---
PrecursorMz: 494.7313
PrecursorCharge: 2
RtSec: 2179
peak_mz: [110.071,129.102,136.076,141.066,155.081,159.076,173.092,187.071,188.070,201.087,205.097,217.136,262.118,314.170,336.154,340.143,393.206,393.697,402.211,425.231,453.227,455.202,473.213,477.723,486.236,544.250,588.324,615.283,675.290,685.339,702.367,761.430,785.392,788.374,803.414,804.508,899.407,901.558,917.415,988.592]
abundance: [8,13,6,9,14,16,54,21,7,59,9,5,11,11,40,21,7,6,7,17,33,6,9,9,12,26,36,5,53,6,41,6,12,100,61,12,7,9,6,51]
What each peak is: 110.071 Imm-H | 136.076 Imm-Y | 155.081 internal PG | 173.092 a2 | 201.087 b2 | 314.170 b3 | 336.154 y3 | 340.143 internal MAH | 453.227 internal LMAH | 455.202 y4-18 | 473.213 y4 | 544.250 y5 | 675.290 y6 | 788.374 y7 | 899.407 y8-18 | 917.415 y8
Peptide candidates:
1) AELMAHPGY - 99%
Error: -0.4 ppm
Explained intensity: 54%
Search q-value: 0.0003
Protein's organism: Homo sapiens
Neutral mass: 987.448 Da
Order taken from the database: P7-Y9

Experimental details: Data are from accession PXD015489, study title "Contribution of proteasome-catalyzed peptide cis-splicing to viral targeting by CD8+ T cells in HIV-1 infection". The sample is from Homo sapiens. Conditions of this sample: strain: C8166; material: T cell line cells; treatment: uninfected; extract: HLA class I-bound peptides (W6/32 immunoprecipitation). These are peptides measured without any protease digest. The peptides were measured on Orbitrap Fusion Lumos.